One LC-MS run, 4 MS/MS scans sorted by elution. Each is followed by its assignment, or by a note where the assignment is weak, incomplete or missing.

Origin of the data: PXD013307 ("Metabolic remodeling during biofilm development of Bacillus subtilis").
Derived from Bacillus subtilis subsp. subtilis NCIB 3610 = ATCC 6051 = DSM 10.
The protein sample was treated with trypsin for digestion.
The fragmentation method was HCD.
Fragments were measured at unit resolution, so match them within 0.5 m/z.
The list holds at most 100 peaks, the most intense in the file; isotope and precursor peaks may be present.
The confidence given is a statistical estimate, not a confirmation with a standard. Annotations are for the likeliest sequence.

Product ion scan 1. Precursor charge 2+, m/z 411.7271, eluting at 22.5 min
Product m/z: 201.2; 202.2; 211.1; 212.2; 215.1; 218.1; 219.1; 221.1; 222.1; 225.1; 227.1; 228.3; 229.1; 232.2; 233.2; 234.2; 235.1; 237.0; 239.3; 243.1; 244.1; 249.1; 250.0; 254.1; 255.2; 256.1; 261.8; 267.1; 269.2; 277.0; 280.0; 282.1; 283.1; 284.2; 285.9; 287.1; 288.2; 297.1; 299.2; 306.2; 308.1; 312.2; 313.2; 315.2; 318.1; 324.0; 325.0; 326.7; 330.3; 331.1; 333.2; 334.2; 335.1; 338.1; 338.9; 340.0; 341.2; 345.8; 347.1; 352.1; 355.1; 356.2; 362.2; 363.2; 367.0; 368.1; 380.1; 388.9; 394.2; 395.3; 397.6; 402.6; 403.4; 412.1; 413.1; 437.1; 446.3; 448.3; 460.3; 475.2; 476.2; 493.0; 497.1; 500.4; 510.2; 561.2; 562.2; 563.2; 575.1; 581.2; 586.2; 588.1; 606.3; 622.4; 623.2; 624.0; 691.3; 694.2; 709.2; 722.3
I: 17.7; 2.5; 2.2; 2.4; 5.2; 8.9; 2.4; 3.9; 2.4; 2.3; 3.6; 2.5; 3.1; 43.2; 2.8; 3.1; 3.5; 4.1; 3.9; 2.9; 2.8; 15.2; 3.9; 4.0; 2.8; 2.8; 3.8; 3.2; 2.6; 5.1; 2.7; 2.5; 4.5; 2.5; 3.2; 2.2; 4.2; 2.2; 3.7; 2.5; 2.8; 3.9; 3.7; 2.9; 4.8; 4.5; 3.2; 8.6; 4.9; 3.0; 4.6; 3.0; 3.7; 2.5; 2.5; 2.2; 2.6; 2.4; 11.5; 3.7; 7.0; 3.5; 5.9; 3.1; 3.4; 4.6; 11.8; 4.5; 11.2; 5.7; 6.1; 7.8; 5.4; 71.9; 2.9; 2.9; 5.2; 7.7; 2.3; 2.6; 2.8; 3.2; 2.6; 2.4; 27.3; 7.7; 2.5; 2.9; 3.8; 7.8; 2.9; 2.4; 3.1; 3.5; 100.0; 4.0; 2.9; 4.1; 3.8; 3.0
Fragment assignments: none
Best hit: no peptide assigned
Measured neutral mass: 821.440 Da

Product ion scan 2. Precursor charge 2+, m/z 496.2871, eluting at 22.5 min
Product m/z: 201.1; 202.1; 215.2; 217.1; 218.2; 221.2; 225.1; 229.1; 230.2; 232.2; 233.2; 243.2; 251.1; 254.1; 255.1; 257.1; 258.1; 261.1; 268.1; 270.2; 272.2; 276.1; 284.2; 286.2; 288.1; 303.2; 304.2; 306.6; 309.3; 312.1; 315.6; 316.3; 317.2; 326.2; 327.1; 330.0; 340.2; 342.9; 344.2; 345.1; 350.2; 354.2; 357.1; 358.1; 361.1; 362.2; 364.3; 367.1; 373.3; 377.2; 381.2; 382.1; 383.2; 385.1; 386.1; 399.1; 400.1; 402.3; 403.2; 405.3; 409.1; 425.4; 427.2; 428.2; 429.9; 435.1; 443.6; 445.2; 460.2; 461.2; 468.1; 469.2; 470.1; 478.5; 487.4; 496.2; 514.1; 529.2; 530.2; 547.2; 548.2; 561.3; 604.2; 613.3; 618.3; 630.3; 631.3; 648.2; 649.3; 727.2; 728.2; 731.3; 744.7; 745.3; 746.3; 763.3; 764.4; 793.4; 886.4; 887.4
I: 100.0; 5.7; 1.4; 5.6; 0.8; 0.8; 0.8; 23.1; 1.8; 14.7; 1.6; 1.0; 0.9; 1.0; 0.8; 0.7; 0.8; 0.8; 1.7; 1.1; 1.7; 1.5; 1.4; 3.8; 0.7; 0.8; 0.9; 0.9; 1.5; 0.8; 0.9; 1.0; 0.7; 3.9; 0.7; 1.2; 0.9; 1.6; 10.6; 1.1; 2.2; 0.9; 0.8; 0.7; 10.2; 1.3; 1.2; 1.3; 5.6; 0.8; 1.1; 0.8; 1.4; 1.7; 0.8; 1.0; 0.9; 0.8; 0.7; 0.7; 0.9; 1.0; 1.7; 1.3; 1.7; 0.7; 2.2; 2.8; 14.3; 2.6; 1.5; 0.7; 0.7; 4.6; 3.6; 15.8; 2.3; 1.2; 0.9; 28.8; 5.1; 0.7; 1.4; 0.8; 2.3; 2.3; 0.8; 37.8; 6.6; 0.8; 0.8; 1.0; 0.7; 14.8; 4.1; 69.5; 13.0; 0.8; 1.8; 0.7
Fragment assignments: none
Best hit: none found
Measured neutral mass: 990.560 Da

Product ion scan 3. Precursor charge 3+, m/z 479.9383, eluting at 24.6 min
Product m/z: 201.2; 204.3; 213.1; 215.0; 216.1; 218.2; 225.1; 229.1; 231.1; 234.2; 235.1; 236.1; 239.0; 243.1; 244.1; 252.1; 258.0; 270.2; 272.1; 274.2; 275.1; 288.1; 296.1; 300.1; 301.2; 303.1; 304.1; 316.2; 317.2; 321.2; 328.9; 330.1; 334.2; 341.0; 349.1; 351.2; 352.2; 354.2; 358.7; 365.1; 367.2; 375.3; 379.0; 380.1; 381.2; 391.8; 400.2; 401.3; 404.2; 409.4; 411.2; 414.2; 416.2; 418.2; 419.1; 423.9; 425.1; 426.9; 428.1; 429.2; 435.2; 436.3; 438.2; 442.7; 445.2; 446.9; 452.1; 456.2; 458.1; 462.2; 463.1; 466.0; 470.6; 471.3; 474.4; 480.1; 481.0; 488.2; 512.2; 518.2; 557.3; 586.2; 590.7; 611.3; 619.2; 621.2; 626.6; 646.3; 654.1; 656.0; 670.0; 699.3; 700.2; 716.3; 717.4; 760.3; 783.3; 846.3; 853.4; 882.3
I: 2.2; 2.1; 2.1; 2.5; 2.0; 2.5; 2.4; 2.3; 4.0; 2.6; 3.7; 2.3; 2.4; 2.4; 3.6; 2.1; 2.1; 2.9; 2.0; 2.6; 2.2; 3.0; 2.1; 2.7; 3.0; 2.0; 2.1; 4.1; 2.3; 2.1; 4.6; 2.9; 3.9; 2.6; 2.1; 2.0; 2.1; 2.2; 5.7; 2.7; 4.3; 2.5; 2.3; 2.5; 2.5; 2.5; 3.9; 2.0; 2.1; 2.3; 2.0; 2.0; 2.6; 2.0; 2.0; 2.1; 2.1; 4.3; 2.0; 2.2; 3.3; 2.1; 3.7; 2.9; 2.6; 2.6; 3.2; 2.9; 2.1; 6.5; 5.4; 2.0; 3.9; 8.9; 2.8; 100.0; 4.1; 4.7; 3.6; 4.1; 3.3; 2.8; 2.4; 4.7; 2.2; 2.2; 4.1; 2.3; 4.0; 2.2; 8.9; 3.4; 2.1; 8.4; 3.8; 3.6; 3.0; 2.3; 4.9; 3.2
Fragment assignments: 244.1: b3, 358.7: y6^2+, 375.3: y3, 488.2: y4, 619.2: y5, 626.6: y11^2+, 670.0: y12^2+, 716.3: y6, 717.4: y6 isotope, 853.4: y7
Best hit: VSGNVKHPMLLSR
Est. probability: 80%
Runners-up: something unlisted (confidence 20%)
Measured neutral mass: 1436.793 Da

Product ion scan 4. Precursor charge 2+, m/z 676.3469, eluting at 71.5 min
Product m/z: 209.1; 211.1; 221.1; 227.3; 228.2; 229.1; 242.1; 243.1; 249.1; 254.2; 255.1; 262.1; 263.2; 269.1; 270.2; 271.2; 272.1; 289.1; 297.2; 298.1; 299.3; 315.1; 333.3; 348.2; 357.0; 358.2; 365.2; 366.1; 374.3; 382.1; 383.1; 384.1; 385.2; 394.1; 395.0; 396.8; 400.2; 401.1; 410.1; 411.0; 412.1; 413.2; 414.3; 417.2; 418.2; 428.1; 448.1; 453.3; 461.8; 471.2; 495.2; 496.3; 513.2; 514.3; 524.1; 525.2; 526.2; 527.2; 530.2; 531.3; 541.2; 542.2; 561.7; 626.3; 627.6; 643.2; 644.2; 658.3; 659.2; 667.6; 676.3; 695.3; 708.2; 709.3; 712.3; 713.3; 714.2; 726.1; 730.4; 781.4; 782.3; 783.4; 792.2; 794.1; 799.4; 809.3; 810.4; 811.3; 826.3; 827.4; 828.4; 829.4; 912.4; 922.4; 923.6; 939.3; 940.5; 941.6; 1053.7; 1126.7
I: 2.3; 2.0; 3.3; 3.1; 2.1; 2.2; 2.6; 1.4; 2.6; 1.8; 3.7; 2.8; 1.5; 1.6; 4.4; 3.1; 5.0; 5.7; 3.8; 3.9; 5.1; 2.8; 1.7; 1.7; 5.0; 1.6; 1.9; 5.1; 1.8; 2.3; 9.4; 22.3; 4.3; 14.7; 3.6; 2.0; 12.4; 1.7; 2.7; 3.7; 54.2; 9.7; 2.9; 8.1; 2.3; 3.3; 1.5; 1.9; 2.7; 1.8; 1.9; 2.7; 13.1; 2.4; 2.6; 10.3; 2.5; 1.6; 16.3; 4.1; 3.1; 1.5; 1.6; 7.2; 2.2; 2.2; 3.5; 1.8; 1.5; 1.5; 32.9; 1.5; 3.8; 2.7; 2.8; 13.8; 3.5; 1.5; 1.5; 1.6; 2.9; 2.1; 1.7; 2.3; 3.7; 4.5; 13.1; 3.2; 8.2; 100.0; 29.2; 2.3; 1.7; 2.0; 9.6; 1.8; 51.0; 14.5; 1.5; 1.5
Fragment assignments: none
Best hit: no reliable match
Measured neutral mass: 1350.679 Da